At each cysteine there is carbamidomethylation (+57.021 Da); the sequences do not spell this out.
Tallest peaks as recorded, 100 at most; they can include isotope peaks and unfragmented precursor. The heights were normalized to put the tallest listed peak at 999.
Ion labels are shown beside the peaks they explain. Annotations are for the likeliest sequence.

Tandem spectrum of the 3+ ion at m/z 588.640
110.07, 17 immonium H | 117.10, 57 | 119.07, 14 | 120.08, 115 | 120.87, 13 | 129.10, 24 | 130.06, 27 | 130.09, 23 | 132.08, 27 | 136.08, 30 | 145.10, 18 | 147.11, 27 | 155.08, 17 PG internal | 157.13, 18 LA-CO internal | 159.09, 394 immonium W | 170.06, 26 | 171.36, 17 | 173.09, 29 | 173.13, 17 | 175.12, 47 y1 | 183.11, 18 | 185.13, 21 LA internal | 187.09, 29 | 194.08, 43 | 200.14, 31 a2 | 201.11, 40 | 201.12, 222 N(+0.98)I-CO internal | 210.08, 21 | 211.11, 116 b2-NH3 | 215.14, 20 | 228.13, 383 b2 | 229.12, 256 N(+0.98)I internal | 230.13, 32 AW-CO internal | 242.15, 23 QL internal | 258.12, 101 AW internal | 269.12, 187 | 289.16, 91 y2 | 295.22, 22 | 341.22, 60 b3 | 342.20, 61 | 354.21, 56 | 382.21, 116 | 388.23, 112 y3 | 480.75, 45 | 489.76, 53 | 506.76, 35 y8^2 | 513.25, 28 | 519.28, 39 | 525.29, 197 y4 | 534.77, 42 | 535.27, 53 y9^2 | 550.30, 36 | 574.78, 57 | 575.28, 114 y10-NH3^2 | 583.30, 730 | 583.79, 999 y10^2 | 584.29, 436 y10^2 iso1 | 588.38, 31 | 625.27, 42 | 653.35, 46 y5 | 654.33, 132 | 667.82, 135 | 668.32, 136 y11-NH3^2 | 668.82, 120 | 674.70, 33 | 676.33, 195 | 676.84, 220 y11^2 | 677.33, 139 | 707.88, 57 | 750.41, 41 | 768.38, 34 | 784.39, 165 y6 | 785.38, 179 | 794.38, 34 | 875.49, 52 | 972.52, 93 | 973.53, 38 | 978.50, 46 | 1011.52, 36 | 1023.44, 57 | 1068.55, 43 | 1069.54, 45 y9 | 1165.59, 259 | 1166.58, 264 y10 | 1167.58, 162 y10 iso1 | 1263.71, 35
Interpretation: VQLAWPGN(+0.98)IMQHVNR
Conf.: 30%
Not ruled out: VQLAWPGNIMQHVNR via the M+1 peak - 30%; VQ(+0.98)LAWPGNIMQHVNR - 25%; VQLAWPGNIMQ(+0.98)HVNR - 10%
From protein: Alpha-N-acetylneuraminate alpha-2,8-sialyltransferase ST8SIA3 (ST8SIA3, O43173)
Protein positions: 273-287
Organism: Homo sapiens
Neutral mass: 1762.898 Da

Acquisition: Taxon: Homo sapiens. The enzyme used for digestion was trypsin. The technique used to fragment the peptides was HCD.